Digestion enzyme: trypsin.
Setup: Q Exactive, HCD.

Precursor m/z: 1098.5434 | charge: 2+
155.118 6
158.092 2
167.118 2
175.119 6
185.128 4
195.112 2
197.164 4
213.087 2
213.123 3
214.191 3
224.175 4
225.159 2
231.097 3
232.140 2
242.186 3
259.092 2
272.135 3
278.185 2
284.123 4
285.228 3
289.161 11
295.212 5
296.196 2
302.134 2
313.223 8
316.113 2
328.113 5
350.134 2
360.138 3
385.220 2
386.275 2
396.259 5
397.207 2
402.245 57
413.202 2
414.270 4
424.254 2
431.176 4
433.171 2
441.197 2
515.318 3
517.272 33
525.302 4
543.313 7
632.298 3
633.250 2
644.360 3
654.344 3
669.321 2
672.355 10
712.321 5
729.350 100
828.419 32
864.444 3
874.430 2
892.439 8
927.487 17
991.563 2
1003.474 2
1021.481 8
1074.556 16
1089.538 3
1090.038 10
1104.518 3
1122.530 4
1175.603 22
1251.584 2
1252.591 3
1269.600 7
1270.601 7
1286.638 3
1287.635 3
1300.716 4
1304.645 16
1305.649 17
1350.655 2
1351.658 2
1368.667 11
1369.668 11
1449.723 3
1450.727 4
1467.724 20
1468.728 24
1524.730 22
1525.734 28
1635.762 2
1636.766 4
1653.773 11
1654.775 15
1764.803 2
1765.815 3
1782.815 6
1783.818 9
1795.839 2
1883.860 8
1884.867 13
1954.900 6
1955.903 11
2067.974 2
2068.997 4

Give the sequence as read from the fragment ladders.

Precursor (2+) at m/z 1098.5434: neutral mass 2195.072 Da.

y ions, from the C-terminus, starting at water plus a proton (19.018):
y1 175.119: +156.101 = R
y2 232.140: +57.021 = G
y3 289.161: +57.021 = G
y4 402.245: +113.084 = L/I
y5 517.272: +115.027 = D
y6 632.298: +115.026 = D
y7 729.350: +97.052 = P
y8 828.419: +99.069 = V
y9 927.487: +99.068 = V
y10 1074.556: +147.069 = F
y11 1175.603: +101.047 = T
y12 1304.645: +129.042 = E
y14 1524.730: +220.085 = possibly G + Y
y15 1653.773: +129.043 = E
y16 1782.815: +129.042 = E
y17 1883.860: +101.045 = T
y18 1954.900: +71.040 = A
y19 2067.974: +113.074 = L/I
Difference between MH+ and the last y ion: 128.11 = K

b ions: N-terminus first, starting mass one proton (1.007):
b2 242.186: +241.179 = possibly K + L/I
b3 313.223: +71.037 = A
b4 414.270: +101.047 = T
b5 543.313: +129.043 = E
b6 672.355: +129.042 = E
b8 892.439: +220.084 = possibly G + Y
b9 1021.481: +129.042 = E
b10 1122.530: +101.049 = T
b11 1269.600: +147.070 = F
b12 1368.667: +99.067 = V
b13 1467.724: +99.057 = V

These singly charged ions give only part of the sequence: KLATEE[gap 220.084]ETFVVPDDLGGR. L stands for leucine or isoleucine, which have the same mass.

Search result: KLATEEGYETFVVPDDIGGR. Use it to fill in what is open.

GY weighs 220.085, for the gap of 220.084.
The peptide's calculated mass is 2195.075 Da.

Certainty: 0.99
Assignments:
mz,ion
729.350,y7
402.245,y4
517.272,y5
828.419,y8
1525.734,y14 M+1
1468.728,b13 M+1
1524.730,y14
1175.603,y11
1467.724,b13
1305.649,y12 M+1
927.487,y9
1074.556,y10
1304.645,y12
1654.775,y15 M+1
1884.867,y17 M+1
289.161,y3
1653.773,y15
1369.668,b12 M+1
1368.667,b12
1955.903,y18 M+1
1090.038,precursor-NH3(2+)
672.355,b6
1783.818,y16 M+1
313.223,b3
1883.860,y17
892.439,b8
1021.481,b9
1270.601,b11 M+1
1269.600,b11
543.313,b5
1954.900,y18
1782.815,y16
175.119,y1
712.321,y7-NH3
396.259,b4-H2O
295.212,b3-H2O
328.113,int(PDD)
185.128,int(LA)
1122.530,b10
224.175,b2-H2O
414.270,b4
431.176,int(ATEE)
1636.766,y15-H2O M+1
525.302,b5-H2O
284.123,int(ATE-H2O)
1450.727,b13-H2O M+1
272.135,y3-NH3
242.186,b2
864.444,a8
231.097,int(TE)
1089.538,precursor-H2O(2+)
654.344,b6-H2O
632.298,y6
1449.723,b13-H2O
644.360,a6
515.318,a5
1765.815,y16-H2O M+1
1252.591,b11-H2O M+1
214.191,a2
285.228,a3
1287.635,y12-H2O M+1
360.138,int(TEE)
1286.638,y12-H2O
1104.518,b10-H2O
158.092,y1-NH3
213.087,int(PD)
232.140,y2
441.197,int(PDDI)
316.113,int(EEG)
296.196,b3-NH3
259.092,int(EE)
1251.584,b11-H2O
225.159,b2-NH3
1635.762,y15-H2O
874.430,b8-H2O
1351.658,b12-H2O M+1
1350.655,b12-H2O
2067.974,y19
1003.474,b9-H2O
302.134,int(ATE)
385.220,y4-NH3
350.134,int(EGY)
1764.803,y16-H2O
386.275,a4